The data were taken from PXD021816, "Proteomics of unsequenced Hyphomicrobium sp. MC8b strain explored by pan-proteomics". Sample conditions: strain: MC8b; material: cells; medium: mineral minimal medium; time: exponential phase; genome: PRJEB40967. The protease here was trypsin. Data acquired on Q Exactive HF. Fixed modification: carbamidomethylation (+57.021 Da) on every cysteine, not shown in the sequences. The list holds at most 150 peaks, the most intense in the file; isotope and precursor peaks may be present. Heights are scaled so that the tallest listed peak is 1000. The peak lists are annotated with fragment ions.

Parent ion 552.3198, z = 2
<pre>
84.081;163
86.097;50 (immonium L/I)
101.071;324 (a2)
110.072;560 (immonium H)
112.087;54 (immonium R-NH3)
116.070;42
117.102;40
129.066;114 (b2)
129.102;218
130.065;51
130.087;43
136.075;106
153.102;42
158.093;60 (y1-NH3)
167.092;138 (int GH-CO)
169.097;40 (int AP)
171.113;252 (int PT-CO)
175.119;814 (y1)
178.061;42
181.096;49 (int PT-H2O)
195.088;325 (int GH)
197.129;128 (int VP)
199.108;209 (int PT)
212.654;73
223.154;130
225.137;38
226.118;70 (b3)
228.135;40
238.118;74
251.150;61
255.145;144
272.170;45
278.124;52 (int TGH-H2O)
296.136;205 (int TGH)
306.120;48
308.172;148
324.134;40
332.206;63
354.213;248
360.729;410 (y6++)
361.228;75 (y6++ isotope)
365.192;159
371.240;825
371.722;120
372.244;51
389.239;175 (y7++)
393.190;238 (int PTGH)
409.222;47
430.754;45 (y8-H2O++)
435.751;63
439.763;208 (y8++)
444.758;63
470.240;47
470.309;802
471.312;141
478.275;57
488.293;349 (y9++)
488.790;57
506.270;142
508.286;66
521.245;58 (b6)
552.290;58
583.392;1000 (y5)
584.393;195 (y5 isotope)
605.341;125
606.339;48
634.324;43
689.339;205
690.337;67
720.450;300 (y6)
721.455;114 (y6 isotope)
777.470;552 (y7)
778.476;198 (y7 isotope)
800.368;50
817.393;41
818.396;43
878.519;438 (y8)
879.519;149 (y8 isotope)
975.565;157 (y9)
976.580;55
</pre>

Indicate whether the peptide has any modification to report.
No, none to report.

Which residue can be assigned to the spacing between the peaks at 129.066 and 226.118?
Gap of 97.052 observed, consistent with residue mass 97.053 for proline (P).

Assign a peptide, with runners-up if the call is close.
- GAPTGHVVPIR (confident, 98%)

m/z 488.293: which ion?
mz=488.293; ion=y9++; description=the last 9 residues (PTGHVVPIR), charge 2+

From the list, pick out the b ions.
b2, b3 and b6.

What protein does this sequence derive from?
Formate--tetrahydrofolate ligase (fhs, N0BG70, Hyphomicrobium denitrificans), residues 503 to 513.